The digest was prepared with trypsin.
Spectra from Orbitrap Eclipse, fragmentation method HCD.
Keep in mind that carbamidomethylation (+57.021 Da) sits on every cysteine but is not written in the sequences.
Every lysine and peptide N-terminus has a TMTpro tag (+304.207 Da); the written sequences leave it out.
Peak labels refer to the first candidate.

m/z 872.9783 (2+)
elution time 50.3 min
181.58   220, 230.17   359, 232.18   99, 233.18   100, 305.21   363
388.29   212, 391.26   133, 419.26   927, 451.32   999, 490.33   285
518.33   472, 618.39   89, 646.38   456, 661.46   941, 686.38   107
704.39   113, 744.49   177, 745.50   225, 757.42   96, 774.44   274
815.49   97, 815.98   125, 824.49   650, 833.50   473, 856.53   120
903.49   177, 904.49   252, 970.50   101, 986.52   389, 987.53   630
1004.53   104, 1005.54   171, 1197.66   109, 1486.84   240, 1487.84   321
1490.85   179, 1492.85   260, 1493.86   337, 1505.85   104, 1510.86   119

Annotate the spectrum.
451.32: y1 +K | 661.46: y3 +PI | 419.26: b1 +N | 518.33: b2 +V | 646.38: b3 +Q | 774.44: b4 +Q | 903.49: b5 +E | 744.49: y4-H3PO4 | 757.42: b4-NH3 | 986.52: b6-H3PO4 | 391.26: a1 | 490.33: a2 | 618.39: a3 | 305.21: cleaved tag

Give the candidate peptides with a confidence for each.
NVQQET[Phospho]PIK - 0.99

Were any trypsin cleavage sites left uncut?
Missed cleavages: none.